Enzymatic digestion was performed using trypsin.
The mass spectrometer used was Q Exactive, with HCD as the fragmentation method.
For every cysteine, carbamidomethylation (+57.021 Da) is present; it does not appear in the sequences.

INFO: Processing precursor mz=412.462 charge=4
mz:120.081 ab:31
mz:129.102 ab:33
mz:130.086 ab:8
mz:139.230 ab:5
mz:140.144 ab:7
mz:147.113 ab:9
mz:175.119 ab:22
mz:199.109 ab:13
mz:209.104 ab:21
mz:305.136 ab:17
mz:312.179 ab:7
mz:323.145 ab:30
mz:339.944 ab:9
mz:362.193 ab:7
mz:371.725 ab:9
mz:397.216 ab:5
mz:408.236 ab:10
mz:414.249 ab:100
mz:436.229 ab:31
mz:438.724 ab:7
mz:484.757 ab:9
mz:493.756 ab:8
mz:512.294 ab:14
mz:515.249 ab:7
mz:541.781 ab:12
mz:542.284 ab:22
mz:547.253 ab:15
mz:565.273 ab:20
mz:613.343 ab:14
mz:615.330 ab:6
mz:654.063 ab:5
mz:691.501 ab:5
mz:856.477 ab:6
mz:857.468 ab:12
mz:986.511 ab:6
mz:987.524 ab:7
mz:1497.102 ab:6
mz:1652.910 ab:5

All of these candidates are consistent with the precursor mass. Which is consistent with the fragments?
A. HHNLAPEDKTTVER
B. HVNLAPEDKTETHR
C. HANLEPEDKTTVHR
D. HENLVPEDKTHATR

C
Tally of matched b and y ions: 1 for A, 2 for B, 10 for C and 1 for D.

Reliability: almost certain, 99%
Fragment assignments: 175.119 is y(1), 312.179 is y(2), 512.294 is y(4), 613.343 is y(5), 856.477 is y(7), 541.781 is y(9) 2+, 209.104 is b(2), 323.145 is b(3), 436.229 is b(4), 565.273 is b(5), 305.136 is b(3)-H2O, 408.236 is a(4)